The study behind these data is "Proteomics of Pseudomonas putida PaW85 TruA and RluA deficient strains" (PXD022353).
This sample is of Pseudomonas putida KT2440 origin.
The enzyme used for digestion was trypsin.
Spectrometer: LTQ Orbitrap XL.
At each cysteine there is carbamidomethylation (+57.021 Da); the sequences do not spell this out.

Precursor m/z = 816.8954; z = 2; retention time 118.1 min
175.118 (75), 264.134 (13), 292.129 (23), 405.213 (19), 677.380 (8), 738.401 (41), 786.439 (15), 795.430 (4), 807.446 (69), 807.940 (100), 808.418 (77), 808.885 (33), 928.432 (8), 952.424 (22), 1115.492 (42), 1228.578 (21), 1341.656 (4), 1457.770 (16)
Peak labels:
175.118: y1 +R
677.380: y6
952.424: y8 +CD
1115.492: y9 +Y
1228.578: y10 +L
1341.656: y11 +L
292.129: b2 +QY
405.213: b3 +L
264.134: a2
Best match: QYLLYCDKGVMSR - high
Chemical formula: C71H113N19O21S2; Mass error: -2.3 ppm; Matched intensity: 38%; Backbone bonds with an ion: 6 of 12; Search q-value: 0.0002; Source protein: tRNA sulfurtransferase (thiI, Q88CY4); Protein positions: 452-464; Protein's organism: Pseudomonas putida; Measured neutral mass: 1631.776 Da; Order taken from the database: Q1-Y2, C6-D7, K8-S12